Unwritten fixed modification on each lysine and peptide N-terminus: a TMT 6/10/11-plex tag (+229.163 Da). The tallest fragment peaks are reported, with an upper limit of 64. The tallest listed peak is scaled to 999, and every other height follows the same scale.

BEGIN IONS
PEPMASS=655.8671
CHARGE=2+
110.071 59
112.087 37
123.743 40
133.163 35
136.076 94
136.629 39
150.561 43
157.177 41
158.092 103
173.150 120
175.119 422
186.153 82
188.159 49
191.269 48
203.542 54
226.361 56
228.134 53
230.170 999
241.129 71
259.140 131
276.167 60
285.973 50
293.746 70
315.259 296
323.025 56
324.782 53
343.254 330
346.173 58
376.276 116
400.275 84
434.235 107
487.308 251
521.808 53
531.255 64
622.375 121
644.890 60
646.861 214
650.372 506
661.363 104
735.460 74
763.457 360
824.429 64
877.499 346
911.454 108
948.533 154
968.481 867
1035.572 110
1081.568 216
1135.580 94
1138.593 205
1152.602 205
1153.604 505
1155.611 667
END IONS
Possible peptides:
* IGSYLNASTR, 99%
Modifications: only the fixed ones
Molecular formula: C54[13C]4H96N15[15N]O18
Error: +0.3 ppm
Matched intensity: 66%
Cleavages seen: 9 of 9
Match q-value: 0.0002
Source protein: N-terminal kinase-like protein (SCYL1, A0A8C0N3H9)
Species: Canis lupus
Observed mass: 1309.720 Da
Residues whose order the peaks leave open: none
What each peak is: {"175.119": "y1", "276.167": "y2", "434.235": "y4", "661.363": "y6", "824.429": "y7", "911.454": "y8", "968.481": "y9", "343.254": "b1", "400.275": "b2", "487.308": "b3", "650.372": "b4", "763.457": "b5", "877.499": "b6", "948.533": "b7", "1035.572": "b8", "158.092": "y1-NH3", "259.140": "y2-NH3", "346.173": "y3-NH3", "531.255": "y5-NH3", "315.259": "a1", "622.375": "a4", "735.460": "a5", "646.861": "precursor-H2O 2+", "228.134": "int. LN", "112.087": "imm(R-NH3)", "136.076": "imm(Y)", "230.170": "tag ion"}

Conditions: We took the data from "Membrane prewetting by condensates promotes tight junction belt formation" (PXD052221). The sample was taken from Canis lupus familiaris. Experimental condition: strain: MDCK-II. Proteolysis: trypsin. MS used: Orbitrap Fusion Lumos.